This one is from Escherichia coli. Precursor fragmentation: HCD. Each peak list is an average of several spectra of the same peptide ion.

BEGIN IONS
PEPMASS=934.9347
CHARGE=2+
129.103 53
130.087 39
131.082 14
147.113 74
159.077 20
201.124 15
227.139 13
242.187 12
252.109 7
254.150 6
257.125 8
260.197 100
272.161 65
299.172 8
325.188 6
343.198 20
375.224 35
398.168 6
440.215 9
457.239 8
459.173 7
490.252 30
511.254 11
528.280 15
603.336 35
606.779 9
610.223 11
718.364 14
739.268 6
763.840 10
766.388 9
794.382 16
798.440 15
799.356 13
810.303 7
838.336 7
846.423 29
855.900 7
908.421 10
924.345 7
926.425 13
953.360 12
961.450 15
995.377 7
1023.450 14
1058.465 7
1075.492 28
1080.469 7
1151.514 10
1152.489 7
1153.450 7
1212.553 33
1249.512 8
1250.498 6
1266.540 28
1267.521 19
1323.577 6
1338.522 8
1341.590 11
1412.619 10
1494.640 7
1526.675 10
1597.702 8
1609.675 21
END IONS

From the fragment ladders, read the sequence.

A precursor at m/z 934.9347 with charge 2+ means a neutral mass of 1867.855 Da.

y-ion series, C-terminus onward, starting at 19.018 (water plus a proton):
y1 147.113: +128.095 = K
y2 260.197: +113.084 = L/I
y3 375.224: +115.027 = D
y4 490.252: +115.028 = D
y5 603.336: +113.084 = L/I
y6 718.364: +115.028 = D
y(n) 846.423: +128.059 = a gap that may be Q, or A + G (this step gives no order)
y(n) 961.450: +115.027 = D
y(n) 1075.492: +114.042 = N
y(n) 1212.553: +137.061 = H
y(n) 1341.590: +129.037 = E
y(n) 1412.619: +71.029 = A
y(n) 1526.675: +114.056 = N
y(n) 1597.702: +71.027 = A
From the last y ion to the intact peptide (MH+): 271.16 = a gap, not read here

b series | from N-terminus | start H+ (1.007):
b2 159.077: +158.070 = a gap that may be A + S, or G + T (this step gives no order)
b3 272.161: +113.084 = L/I
b4 343.198: +71.037 = A
b5 457.239: +114.041 = N
b6 528.280: +71.041 = A
b8 794.382: +266.102 = a gap that may be E + H (this step gives no order)
b9 908.421: +114.039 = N
b10 1023.450: +115.029 = D
b11 1080.469: +57.019 = G
b12 1151.514: +71.045 = A
b13 1266.540: +115.026 = D
b15 1494.640: +228.100 = a gap that may be D + L/I, or E + V, or M + P, or N + N (this step gives no order)
b16 1609.675: +115.035 = D
Gap between the last b ion and the whole peptide (MH+, less water): 241.18 = a gap that may be K + L/I (this step gives no order)

So far the sequence reads {158.070}LANAEHNDGADLDDLK, with masses in place of the unread parts. L is written for L/I.

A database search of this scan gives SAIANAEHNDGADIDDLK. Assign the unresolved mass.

Gap 158.070 -> SA (158.069)
Calculated mass 1867.855 Da; observed 1867.855 Da.

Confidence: 0.99
Matched peaks: y_1 at 147.113, y_2 at 260.197, y_3 at 375.224, y_4 at 490.252, y_5 at 603.336, y_6 at 718.364, y_8 at 846.423, y_9 at 961.450, y_10 at 1075.492, y_11 at 1212.553, y_11 2+ at 606.779, y_12 at 1341.590, y_13 at 1412.619, y_14 at 1526.675, y_14 2+ at 763.840, y_15 at 1597.702, y_15 2+ at 799.356, y_16 2+ at 855.900, b_2 at 159.077, b_3 at 272.161, b_4 at 343.198, b_5 at 457.239, b_6 at 528.280, b_8 at 794.382, b_9 at 908.421, b_10 at 1023.450, b_11 at 1080.469, b_12 at 1151.514, b_13 at 1266.540, b_15 at 1494.640, b_16 at 1609.675, y_1-H2O at 129.103, y_1-NH3 at 130.087, y_2-H2O at 242.187, y_10-NH3 at 1058.465, y_12-H2O at 1323.577, b_3-H2O at 254.150, b_4-H2O at 325.188, b_5-NH3 at 440.215, b_6-NH3 at 511.254, b_13-NH3 at 1249.512, a_2 at 131.082, a_8 at 766.388, precursor-NH3 2+ at 926.425, internal HN at 252.109, internal ANA at 257.125, internal IAN at 299.172, internal DIDD at 459.173, b_13-NH3 isotope at 1250.498